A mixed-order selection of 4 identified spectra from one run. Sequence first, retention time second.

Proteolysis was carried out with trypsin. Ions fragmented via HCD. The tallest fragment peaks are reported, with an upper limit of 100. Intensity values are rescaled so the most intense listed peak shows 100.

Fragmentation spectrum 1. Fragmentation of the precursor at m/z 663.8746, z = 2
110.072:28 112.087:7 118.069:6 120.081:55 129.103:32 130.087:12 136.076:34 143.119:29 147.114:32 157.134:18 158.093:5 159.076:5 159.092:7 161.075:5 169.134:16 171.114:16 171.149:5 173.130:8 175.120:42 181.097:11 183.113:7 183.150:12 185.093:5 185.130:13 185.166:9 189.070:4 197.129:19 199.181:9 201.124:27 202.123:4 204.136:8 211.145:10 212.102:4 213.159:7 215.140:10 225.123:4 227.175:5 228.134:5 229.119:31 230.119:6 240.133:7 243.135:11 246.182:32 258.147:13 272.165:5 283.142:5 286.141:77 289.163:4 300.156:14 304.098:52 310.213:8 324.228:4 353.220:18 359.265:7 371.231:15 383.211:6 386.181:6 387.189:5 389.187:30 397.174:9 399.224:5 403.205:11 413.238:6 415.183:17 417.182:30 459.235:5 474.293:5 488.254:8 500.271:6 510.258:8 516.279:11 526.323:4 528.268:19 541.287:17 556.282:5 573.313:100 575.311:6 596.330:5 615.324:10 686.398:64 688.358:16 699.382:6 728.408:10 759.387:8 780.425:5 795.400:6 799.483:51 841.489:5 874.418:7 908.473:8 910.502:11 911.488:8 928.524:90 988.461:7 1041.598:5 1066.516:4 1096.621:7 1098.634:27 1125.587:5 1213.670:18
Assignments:
175.120	y1
289.163	y2
403.205	y3
573.313	y5
686.398	y6
799.483	y7
928.524	y8
1098.634	y10
229.119	b2
286.141	b3
399.224	b4
528.268	b5
158.093	y1-NH3
386.181	y3-NH3
556.282	y5-NH3
510.258	b5-H2O
201.124	a2
258.147	a3
371.231	a4
500.271	a5
143.119	internal GI-CO
171.114	internal GI
199.181	internal LI-CO
215.140	internal IE-CO
225.123	internal IE-H2O
227.175	internal LI
228.134	internal IN
243.135	internal IE
300.156	internal GIE
413.238	internal GIEL
415.183	internal DGIE
112.087	immonium R-NH3
First choice: IDGIELIGINNR
Confidence in the match: 99%
Alternatives: none found
tR = 57.8 min

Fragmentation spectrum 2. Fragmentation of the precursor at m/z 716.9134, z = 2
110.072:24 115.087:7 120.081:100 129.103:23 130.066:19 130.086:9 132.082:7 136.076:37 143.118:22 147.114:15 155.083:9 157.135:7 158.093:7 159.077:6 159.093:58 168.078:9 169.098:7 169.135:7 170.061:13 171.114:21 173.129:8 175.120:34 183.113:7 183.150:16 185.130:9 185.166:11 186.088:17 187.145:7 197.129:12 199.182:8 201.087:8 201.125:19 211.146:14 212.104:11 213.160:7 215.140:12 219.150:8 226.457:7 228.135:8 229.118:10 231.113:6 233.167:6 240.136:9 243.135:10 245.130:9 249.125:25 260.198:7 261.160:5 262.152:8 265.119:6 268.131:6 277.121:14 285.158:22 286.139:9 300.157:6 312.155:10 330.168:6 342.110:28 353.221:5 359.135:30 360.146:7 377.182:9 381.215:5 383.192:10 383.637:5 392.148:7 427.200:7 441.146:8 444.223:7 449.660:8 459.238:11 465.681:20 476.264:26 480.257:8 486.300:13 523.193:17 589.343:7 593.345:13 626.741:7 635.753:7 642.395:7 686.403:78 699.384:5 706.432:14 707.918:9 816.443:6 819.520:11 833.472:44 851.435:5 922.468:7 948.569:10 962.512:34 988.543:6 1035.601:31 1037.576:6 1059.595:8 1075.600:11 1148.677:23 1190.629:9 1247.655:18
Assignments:
175.120	y1
262.152	y2
480.257	y4
593.345	y5
706.432	y6
819.520	y7
948.569	y8
1035.601	y9
1148.677	y10
186.088	b2
285.158	b3
245.130	y2-NH3
168.078	b2-H2O
268.131	b3-NH3
381.215	b4-NH3
158.093	a2
707.918	parent-H2O^2
312.155	internal ISE-H2O
330.168	internal ISE
120.081	immonium F
First choice: QGVISELIIAFSR
Confidence in the match: 99%
Alternatives: none found
tR = 78.2 min

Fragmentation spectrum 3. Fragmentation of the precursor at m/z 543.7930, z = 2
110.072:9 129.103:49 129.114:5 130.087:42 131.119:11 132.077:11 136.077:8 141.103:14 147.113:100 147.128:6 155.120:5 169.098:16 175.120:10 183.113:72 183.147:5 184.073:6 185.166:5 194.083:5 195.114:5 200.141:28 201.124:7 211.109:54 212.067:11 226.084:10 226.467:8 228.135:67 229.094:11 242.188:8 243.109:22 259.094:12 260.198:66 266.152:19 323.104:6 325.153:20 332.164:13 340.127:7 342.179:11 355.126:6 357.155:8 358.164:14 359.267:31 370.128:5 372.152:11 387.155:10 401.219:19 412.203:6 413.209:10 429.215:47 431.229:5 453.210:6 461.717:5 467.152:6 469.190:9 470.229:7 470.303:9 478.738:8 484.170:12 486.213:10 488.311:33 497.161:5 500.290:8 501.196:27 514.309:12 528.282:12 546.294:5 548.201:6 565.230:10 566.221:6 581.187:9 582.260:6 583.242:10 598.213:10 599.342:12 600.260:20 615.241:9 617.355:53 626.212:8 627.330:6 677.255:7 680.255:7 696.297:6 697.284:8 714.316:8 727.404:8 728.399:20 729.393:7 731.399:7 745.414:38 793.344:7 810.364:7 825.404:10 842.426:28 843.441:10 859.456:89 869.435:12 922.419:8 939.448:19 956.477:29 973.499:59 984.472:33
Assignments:
147.113	y1
260.198	y2
359.267	y3
488.311	y4
617.355	y5
745.414	y6
859.456	y7
973.499	y8
228.135	b2
342.179	b3
129.103	y1-H2O
130.087	y1-NH3
242.188	y2-H2O
470.303	y4-H2O
599.342	y5-H2O
727.404	y6-H2O
842.426	y7-NH3
956.477	y8-NH3
478.738	y8-NH3^2
211.109	b2-NH3
325.153	b3-NH3
453.210	b4-NH3
582.260	b5-NH3
810.364	b7-NH3
200.141	a2
229.094	internal NN
243.109	internal NQ
259.094	internal Q(+0.98)E
357.155	internal NNQ
358.164	internal Q(+0.98)EV
372.152	internal NQQ(+0.98)
387.155	internal QQ(+0.98)E
501.196	internal NQQ(+0.98)E
First choice: LNNQQ(+0.98)EVLK
Confidence in the match: 99%
Alternatives: none found
tR = 18.1 min

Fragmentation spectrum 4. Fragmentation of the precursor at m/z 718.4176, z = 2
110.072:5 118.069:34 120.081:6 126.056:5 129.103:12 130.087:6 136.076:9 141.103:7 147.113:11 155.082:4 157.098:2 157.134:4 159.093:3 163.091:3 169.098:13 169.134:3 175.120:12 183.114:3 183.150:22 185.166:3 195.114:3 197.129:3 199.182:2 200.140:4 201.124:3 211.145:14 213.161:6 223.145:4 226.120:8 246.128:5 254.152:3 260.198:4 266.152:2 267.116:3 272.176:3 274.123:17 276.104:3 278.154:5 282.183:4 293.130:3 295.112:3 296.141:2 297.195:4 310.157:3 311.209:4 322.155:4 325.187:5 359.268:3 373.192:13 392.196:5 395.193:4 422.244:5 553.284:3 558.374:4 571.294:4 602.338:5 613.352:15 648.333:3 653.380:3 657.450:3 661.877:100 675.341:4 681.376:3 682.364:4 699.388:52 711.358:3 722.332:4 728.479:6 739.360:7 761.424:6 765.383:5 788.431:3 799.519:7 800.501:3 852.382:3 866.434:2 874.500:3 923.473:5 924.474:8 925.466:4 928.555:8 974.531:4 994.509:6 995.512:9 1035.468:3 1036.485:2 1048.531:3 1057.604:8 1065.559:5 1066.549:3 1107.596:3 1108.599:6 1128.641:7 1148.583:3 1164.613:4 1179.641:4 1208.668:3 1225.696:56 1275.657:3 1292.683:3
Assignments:
175.120	y1
558.374	y5
728.479	y7
799.519	y8
928.555	y9
1057.604	y10
1128.641	y11
1225.696	y12
613.352	y12^2
661.877	y13^2
211.145	b2
1208.668	y12-NH3
183.150	a2
266.152	internal PPA
395.193	internal PPAE
First choice: IPPAEEAAVAALKR
Confidence in the match: 99%
Alternatives: none found
tR = 49.7 min